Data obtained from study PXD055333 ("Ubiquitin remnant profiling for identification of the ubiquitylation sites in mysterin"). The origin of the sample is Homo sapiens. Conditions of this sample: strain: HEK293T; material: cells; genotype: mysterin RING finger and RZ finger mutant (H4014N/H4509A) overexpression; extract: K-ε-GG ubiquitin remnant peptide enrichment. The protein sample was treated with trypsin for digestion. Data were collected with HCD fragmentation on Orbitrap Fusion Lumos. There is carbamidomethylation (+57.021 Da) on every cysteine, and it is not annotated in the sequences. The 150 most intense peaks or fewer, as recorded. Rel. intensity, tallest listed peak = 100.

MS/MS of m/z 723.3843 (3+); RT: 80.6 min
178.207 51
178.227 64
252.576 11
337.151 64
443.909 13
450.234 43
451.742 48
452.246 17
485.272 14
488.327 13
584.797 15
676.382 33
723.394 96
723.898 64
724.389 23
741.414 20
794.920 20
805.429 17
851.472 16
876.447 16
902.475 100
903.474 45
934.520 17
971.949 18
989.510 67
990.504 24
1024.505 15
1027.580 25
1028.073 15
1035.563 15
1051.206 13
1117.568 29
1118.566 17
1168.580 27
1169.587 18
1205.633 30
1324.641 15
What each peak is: y6 (676.382) | y7 (805.429) | y8 (902.475) | y8 2+ (451.742) | y9 (989.510) | y10 (1117.568) | b3-H2O (337.151) | b4-H2O (450.234) | int LK[+114.0429]E (485.272) | y8 2+ iso1 (452.246) | y8 iso1 (903.474) | y9 iso1 (990.504) | y10 iso1 (1118.566)
First choice: EPQILK[+114.0429]EVQSPEGMISLR - 90%
Modified residues: a diglycine remnant of ubiquitin on K6
Formula: C93H158N26O31S
Monoisotopic mass: 2167.1307 Da
Neutral mass: 2167.131 Da